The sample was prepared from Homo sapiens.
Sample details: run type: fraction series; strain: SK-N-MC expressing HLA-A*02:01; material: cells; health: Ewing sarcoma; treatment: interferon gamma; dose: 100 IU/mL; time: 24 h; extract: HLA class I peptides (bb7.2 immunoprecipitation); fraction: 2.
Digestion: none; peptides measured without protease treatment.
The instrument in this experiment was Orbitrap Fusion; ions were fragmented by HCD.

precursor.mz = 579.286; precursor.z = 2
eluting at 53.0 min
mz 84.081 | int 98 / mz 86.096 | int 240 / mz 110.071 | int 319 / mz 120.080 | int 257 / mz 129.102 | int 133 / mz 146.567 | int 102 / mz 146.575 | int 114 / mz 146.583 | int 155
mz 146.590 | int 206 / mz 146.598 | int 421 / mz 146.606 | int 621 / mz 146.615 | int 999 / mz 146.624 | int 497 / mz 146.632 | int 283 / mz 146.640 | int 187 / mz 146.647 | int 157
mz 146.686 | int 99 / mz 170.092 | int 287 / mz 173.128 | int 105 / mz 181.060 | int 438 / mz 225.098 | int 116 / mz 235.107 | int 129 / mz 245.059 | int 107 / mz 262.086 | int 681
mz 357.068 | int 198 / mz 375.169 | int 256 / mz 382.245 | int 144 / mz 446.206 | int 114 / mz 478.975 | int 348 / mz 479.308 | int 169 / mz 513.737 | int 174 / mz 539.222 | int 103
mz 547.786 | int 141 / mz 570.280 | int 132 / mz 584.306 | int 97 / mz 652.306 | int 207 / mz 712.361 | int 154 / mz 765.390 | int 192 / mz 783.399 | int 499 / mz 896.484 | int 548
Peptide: NM[Oxidation]LAQDSHLL
Probability correct: 0.99
Modifications: oxidation on M2
Molecular formula: C48H80N14O17S
Monoisotopic mass: 1156.5547 Da
Explained intensity: 36%
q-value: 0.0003
Protein match: TOX high mobility group box family member 2 (TOX2, Q96NM4)
Neutral mass: 1156.557 Da
Order not shown by the fragments: N1-M2, D6-S7, H8-L9
Peak labels: 86.10 = immonium L/I | 110.07 = immonium H | 245.06 = b2-NH3 | 262.09 = b2 | 375.17 = b3 | 382.25 = y3 | 446.21 = b4 | 513.74 = b9²⁺ | 570.28 = prec-H2O²⁺ | 584.31 = y5 | 712.36 = y6 | 765.39 = y7-H2O | 783.40 = y7 | 896.48 = y8